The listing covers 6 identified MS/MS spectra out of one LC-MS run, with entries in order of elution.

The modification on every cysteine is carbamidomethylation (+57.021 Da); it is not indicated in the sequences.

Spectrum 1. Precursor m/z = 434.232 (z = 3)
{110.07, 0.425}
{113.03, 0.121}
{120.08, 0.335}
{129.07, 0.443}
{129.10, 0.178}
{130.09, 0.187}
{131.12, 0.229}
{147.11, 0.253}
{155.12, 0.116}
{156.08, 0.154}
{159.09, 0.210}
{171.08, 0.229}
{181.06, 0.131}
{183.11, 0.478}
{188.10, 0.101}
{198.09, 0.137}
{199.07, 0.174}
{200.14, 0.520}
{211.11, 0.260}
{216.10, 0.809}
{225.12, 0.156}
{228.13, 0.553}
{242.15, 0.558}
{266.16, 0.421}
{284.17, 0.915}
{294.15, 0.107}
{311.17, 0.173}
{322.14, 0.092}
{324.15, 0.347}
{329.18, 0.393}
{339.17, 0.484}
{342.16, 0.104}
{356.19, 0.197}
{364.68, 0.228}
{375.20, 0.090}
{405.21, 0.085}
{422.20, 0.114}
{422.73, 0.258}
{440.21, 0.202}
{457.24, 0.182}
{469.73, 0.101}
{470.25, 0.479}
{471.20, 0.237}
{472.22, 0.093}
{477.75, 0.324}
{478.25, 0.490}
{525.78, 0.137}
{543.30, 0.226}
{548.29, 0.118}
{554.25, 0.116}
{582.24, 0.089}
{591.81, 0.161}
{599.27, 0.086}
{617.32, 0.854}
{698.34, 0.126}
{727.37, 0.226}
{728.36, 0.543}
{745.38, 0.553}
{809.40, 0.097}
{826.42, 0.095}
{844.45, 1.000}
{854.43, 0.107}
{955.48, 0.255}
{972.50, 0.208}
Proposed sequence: TNLQVQFWHK (very high)
Observed mass: 1299.674 Da
Stretches of unproven order: T1-N2
Peak identities:
ion	m/z
imm H	110.07
imm F	120.08
y1-H2O	129.10
y1-NH3	130.09
y1	147.11
imm W	159.09
a2	188.10
b2-H2O	198.09
b2-NH3	199.07
internal-NL-CO	200.14
b2	216.10
internal-NL	228.13
internal-LQ	242.15
y2-H2O	266.16
y2	284.17
b3-H2O	311.17
internal-WH	324.15
b3	329.18
internal-NLQ	356.19
y5-NH3^2+	364.68
internal-VQF	375.20
y6^2+	422.73
b4-NH3	440.21
b4	457.24
y3	470.25
y7-NH3^2+	478.25
y8^2+	543.30
y9-NH3^2+	591.81
internal-QFWH	599.27
y4	617.32
y5-NH3	728.36
y5	745.38
y6	844.45
y7-NH3	955.48
y7	972.50

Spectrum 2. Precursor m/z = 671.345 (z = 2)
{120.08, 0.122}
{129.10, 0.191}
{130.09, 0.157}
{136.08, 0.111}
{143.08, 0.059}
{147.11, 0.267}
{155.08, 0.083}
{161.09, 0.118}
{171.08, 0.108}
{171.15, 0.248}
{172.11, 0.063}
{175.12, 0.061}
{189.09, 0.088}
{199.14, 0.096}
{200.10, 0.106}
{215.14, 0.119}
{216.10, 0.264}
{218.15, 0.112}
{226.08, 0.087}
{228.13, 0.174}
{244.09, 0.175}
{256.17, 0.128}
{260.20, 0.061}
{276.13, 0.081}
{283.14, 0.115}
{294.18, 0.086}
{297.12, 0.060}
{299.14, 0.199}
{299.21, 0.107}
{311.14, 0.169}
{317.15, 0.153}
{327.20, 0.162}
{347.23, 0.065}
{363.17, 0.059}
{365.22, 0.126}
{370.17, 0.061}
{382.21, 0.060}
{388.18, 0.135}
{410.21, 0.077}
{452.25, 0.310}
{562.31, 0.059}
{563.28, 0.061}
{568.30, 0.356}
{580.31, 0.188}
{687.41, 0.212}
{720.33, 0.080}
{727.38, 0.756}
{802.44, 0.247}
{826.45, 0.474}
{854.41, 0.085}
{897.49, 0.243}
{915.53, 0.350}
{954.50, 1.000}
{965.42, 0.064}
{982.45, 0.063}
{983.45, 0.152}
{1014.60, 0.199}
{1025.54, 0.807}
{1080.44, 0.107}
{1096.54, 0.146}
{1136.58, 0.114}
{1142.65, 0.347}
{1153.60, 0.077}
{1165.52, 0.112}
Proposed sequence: TSQAGAVFQSFAK (very high)
Observed mass: 1340.675 Da
Stretches of unproven order: T1-S2
Peak identities:
ion	m/z
imm F	120.08
y1-H2O	129.10
y1-NH3	130.09
y1	147.11
a2	161.09
b2-H2O	171.08
internal-QA-CO	172.11
b2	189.09
internal-QA	200.10
internal-SQ	216.10
y2	218.15
internal-GAV	228.13
internal-FQ	276.13
b3-H2O	299.14
b3	317.15
internal-FQS	363.17
y3	365.22
b4-H2O	370.17
b4	388.18
y4	452.25
y5-NH3	563.28
y11-H2O^2+	568.30
y5	580.31
y6	727.38
y7	826.45
y8	897.49
y9	954.50
y10	1025.54
y11-NH3	1136.58
y11	1153.60

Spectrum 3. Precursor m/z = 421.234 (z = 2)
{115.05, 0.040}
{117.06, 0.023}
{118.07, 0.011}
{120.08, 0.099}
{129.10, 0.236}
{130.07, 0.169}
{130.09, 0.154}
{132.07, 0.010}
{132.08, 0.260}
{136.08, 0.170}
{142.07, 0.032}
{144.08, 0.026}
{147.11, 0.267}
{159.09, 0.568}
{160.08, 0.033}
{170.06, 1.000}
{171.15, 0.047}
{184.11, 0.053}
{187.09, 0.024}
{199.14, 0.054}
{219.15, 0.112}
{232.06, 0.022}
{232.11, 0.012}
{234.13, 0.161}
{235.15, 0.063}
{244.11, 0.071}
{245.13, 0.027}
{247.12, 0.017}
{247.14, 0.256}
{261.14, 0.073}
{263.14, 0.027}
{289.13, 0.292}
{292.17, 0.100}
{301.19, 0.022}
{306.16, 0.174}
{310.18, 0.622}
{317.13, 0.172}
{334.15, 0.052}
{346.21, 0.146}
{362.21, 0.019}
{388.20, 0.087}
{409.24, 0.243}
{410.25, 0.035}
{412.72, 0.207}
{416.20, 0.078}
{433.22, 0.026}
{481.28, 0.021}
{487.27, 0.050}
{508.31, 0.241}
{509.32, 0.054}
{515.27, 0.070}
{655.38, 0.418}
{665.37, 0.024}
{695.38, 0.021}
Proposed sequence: WFVVYK (very high)
Observed mass: 840.453 Da
Stretches of unproven order: none
Peak identities:
ion	m/z
imm F	120.08
y1-H2O	129.10
y1-NH3	130.09
imm Y	136.08
y1	147.11
imm W	159.09
internal-VV-CO	171.15
internal-VV	199.14
internal-FV-CO	219.15
internal-VY-CO	235.15
internal-FV	247.14
internal-VY	263.14
y2-H2O	292.17
a2	306.16
y2	310.18
b2	334.15
internal-FVV	346.21
internal-VVY	362.21
y3	409.24
precursor-NH3^2+	412.72
b3	433.22
y4	508.31
y5	655.38

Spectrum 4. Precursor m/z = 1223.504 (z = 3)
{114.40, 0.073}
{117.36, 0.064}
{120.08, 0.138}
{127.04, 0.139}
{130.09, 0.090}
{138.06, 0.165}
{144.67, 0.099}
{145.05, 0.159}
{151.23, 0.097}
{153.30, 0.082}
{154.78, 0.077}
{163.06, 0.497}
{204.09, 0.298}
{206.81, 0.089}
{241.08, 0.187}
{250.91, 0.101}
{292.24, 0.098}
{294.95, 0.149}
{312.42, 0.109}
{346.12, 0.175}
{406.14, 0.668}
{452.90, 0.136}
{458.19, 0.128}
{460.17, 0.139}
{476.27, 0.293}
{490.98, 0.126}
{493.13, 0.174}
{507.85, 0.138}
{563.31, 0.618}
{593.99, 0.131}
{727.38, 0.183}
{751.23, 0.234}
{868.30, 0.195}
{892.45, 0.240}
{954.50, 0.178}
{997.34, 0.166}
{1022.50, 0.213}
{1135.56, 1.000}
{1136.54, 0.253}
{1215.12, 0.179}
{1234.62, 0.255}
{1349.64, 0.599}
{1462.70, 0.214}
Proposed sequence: EFM(ox)DDDVETEDFEENSEEIDVNESELSSEIK (high)
Observed mass: 3667.490 Da
Stretches of unproven order: E1-V7, T9-E18, N22-E23, S24-L26, S28-K31
Peak identities:
ion	m/z
imm F	120.08
y1-NH3	130.09
internal-TED	346.12
b3-H2O	406.14
internal-DVNE	458.19
internal-EENS	460.17
y4	476.27
y5	563.31
b6-H2O	751.23
b7	868.30
y8	892.45
b8	997.34
y10	1135.56
y11	1234.62
y12	1349.64
y13	1462.70

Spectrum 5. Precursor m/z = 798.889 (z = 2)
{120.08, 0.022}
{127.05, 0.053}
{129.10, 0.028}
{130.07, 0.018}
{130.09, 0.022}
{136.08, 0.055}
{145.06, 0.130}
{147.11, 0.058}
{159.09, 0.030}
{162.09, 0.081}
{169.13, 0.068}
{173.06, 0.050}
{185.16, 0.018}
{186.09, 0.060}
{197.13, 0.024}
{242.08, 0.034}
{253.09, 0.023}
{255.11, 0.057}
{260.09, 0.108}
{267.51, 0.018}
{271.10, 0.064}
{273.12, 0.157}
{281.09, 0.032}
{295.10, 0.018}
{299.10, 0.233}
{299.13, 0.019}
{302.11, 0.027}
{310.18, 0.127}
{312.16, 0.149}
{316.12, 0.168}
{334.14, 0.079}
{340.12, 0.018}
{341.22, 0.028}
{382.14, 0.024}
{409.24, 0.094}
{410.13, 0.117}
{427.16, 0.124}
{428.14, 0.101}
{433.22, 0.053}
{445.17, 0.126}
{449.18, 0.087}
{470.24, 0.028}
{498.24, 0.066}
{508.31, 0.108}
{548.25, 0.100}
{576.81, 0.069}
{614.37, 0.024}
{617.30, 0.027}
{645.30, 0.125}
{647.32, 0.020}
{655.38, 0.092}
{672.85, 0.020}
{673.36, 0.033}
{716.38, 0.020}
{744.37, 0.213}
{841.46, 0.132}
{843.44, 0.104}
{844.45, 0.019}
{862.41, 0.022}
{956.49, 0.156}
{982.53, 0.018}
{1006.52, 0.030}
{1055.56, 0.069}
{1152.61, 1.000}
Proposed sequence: GDSGQPVDWFVVYK (very high)
Observed mass: 1595.763 Da
Stretches of unproven order: G1-D2, G4-Q5
Peak identities:
ion	m/z
imm F	120.08
y1-H2O	129.10
y1-NH3	130.09
imm Y	136.08
a2	145.06
y1	147.11
imm W	159.09
internal-PV-CO	169.13
b2	173.06
internal-GQ	186.09
internal-PV	197.13
b3-H2O	242.08
internal-SGQ-H2O	255.11
b3	260.09
internal-SGQ	273.12
b4-H2O	299.10
internal-DW	302.11
y2	310.18
internal-PVD	312.16
y3	409.24
b5-H2O	427.16
b5-NH3	428.14
internal-WFV	433.22
b5	445.17
internal-DWF	449.18
internal-PVDW	498.24
y4	508.31
internal-VDWF	548.25
y9^2+	576.81
internal-PVDWF	645.30
y5	655.38
internal-PVDWFV	744.37
y6	841.46
y7	956.49
y8	1055.56
y9	1152.61

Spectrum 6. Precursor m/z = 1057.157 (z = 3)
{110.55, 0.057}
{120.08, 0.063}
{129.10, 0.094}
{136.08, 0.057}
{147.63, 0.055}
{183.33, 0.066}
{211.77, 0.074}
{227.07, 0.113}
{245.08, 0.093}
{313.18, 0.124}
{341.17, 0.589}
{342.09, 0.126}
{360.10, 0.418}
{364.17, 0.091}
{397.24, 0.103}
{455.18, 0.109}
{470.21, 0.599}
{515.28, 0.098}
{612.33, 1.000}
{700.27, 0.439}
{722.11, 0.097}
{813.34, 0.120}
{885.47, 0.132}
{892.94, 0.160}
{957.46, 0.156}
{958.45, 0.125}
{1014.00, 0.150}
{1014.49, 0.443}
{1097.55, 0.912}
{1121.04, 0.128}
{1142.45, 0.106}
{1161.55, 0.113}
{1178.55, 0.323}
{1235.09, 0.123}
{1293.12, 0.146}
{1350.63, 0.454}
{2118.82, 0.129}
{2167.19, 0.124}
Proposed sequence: IDIEDDLDDVIEEVEDSKPDTTAPPSSPK (high)
Observed mass: 3168.449 Da
Stretches of unproven order: I1-D6, D9-V10, E13-K18, P19-D20, T21-A23, P25-K29
Peak identities:
ion	m/z
y1-H2O	129.10
internal-EDD-H2O	342.09
internal-EDD	360.10
y5	515.28
y6	612.33
y9	885.47
y17^2+	892.94
y18^2+	957.46
y19^2+	1014.00
y11	1097.55
y21^2+	1121.04
y22^2+	1178.55
y23^2+	1235.09

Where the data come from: organism=Homo sapiens. Fragmentation technique: HCD.